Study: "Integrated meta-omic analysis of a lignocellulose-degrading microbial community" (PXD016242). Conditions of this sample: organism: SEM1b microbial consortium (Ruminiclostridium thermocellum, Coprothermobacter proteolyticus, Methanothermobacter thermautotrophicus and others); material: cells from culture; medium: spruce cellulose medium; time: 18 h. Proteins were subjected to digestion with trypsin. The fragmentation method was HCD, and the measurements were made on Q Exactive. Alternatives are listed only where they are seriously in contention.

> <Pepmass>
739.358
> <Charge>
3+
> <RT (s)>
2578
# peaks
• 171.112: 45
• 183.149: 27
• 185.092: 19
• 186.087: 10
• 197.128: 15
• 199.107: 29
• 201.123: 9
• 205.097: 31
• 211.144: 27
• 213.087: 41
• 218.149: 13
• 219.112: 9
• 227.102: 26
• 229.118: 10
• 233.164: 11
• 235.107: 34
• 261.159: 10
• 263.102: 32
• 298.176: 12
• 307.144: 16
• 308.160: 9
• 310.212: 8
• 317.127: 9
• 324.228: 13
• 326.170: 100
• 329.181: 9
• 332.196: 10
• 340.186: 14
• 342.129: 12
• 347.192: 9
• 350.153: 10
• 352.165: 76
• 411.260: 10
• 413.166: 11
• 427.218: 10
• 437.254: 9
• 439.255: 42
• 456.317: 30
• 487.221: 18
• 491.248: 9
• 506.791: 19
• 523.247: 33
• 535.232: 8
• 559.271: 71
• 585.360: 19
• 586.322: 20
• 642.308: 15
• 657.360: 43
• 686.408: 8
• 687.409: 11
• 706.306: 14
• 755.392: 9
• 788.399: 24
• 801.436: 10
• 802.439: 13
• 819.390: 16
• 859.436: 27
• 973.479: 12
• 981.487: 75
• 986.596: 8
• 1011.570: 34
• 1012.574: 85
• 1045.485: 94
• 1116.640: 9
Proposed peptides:
  DPIIFAMANPTPEIM(+15.99)PDEAK, probability 99%
Monoisotopic mass: 2215.0541 Da | Explained intensity: 67% | Backbone bonds with an ion: 14 of 19 | Organism: Acetivibrio thermocellus | Neutral mass: 2215.052 Da | Residues whose order the peaks leave open: D1-P2, P10-T11, P12-E13, P16-D17, A19-K20
Ions assigned:
326.170 b3+
1045.485 y9+
981.487 y9-CH4SO+
559.271 y5+
171.112 internal PT-CO
657.360 b6+
439.255 b4+
213.087 b2+
523.247 y9++
199.107 internal PT
859.436 b8+
211.144 internal PI
183.149 internal PI-CO
227.102 internal PE
788.399 b7+
586.322 b5+
185.092 a2+
487.221 internal PEIM(+15.99)
819.390 y7+
642.308 y6-CH4SO+
706.306 y6+
340.186 internal PEI
218.149 y2+
324.228 internal PII
973.479 b9+
342.129 internal PDE
298.176 a3+
413.166 internal PDEA
233.164 internal IF-CO
332.196 internal IFA
186.087 internal AN
261.159 internal IF
411.260 a4+
350.153 internal FAM
347.192 y3+
308.160 b3-H2O+
755.392 y7-CH4SO+
201.123 y2-NH3+
491.248 y9-CH4SO++
317.127 internal MAN
219.112 internal FA
329.181 y3-H2O+